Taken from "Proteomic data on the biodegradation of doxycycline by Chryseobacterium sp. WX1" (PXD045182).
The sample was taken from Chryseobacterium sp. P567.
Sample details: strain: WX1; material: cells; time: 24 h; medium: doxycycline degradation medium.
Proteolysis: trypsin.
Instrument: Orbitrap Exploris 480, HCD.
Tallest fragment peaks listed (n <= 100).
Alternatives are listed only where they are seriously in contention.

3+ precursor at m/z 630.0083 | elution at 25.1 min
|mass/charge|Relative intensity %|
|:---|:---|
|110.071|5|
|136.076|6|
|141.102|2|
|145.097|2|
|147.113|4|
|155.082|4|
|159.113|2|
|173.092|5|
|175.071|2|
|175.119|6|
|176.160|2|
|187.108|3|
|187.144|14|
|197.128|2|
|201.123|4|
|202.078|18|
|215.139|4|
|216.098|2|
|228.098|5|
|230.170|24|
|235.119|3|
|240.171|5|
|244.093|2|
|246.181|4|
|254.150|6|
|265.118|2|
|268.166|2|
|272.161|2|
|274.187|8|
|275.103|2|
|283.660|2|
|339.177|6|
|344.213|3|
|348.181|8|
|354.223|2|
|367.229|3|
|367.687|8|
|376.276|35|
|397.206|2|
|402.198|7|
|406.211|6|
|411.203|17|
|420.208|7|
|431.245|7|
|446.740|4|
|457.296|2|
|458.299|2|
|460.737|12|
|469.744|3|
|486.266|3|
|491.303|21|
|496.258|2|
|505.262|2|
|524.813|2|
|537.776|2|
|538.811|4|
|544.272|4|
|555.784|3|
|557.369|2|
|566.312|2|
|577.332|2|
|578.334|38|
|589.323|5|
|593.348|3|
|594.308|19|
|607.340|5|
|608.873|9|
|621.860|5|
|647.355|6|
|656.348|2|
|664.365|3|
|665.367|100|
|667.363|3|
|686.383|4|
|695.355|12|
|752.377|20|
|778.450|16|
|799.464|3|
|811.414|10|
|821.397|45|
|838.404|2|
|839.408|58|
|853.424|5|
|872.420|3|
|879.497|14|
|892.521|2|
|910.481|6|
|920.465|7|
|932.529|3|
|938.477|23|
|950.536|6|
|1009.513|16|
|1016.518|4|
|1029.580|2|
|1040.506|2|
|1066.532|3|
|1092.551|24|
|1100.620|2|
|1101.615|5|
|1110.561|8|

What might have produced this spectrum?
1. [+229.1629]-NSYTGSVATISSDK[+229.1629], secure

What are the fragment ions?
[(376.28, "y1"), (491.30, "y2"), (578.33, "y3"), (665.37, "y4"), (778.45, "y5"), (879.50, "y6"), (950.54, "y7"), (344.21, "b1"), (431.25, "b2"), (594.31, "b3"), (695.36, "b4"), (752.38, "b5"), (839.41, "b6"), (938.48, "b7"), (1009.51, "b8"), (1110.56, "b9"), (647.36, "y4-H2O"), (932.53, "y7-H2O"), (821.40, "b6-H2O"), (920.47, "b7-H2O"), (1092.55, "b9-H2O"), (566.31, "a3"), (667.36, "a4"), (811.41, "a6"), (910.48, "a7"), (145.10, "internal-AT-CO"), (155.08, "internal-AT-H2O"), (159.11, "internal-SV-CO"), (173.09, "internal-AT"), (175.07, "internal-SS"), (187.11, "internal-SV"), (187.14, "internal-TI-CO"), (197.13, "internal-TI-H2O"), (201.12, "internal-IS"), (215.14, "internal-TI"), (254.15, "internal-VAT-H2O"), (265.12, "internal-YT"), (272.16, "internal-VAT"), (136.08, "imm Y"), (230.17, "cleaved tag")]